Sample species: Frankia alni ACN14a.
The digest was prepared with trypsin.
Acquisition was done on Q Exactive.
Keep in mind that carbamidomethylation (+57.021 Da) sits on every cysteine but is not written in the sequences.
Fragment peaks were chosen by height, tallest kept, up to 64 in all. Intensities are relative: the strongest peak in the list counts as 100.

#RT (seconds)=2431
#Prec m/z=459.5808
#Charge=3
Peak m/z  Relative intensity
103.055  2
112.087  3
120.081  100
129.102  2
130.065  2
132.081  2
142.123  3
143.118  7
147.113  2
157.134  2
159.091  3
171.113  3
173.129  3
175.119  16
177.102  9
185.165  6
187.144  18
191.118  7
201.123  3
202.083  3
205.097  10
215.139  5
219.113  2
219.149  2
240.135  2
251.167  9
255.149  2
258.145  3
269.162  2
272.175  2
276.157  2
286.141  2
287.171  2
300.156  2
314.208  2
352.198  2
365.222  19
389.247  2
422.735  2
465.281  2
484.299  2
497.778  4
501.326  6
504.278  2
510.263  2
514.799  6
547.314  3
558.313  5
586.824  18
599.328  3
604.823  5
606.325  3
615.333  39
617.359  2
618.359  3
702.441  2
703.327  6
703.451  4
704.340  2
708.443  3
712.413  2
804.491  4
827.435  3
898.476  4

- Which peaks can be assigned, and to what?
  112.087: imm(R-NH3), 120.081: imm(F), 143.118: int(AV-CO), 171.113: int(AV), 173.129: int(SL-CO), 175.119: y1, 177.102: a2, 201.123: int(SL), 202.083: int(GGS), 205.097: b2, 240.135: int(GSL-H2O), 251.167: y4^2, 258.145: int(GSL), 286.141: int(DAV), 300.156: int(LAD), 365.222: y6^2, 422.735: y7^2, 484.299: y4-NH3, 501.326: y4, 514.799: y9^2, 558.313: y10^2, 586.824: y11^2, 599.328: y5-NH3, 606.325: y12-H2O^2, 615.333: y12^2, 712.413: y6-NH3, 827.435: y7-NH3, 898.476: y8-NH3

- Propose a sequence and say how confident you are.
  FGGSLADLDAVRR (confidence 0.99)